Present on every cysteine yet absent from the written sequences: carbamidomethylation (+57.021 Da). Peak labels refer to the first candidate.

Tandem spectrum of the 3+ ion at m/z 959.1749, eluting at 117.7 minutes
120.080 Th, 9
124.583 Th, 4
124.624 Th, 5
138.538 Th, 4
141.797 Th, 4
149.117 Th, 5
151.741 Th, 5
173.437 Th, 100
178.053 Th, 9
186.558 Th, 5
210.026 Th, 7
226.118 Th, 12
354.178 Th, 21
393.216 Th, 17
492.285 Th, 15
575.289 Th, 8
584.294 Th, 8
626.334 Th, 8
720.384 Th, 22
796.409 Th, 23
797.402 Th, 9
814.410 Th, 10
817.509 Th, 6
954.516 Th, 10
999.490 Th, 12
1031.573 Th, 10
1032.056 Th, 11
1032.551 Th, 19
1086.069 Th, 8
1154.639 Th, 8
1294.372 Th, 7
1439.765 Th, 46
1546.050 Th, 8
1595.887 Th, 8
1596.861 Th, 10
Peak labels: 226.118 -> b2; 354.178 -> int. PQQ; 393.216 -> b4-NH3; 492.285 -> b5-NH3; 626.334 -> y6; 720.384 -> y14^2; 796.409 -> b8-H2O; 797.402 -> b8-NH3; 814.410 -> b8; 954.516 -> y9; 1031.573 -> y20^2; 1154.639 -> y11; 1439.765 -> y14
Top candidate: QPIAVSSMPQQIGVPTSSLTQVVHSAGR (uncertain)
Measured neutral mass: 2874.503 Da

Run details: Organism(s): Mus musculus. The sample: material: testis lysate; treatment: SLX/SLXL1 antibody immunoprecipitation. The proteins underwent trypsin digestion. Frag. method: HCD.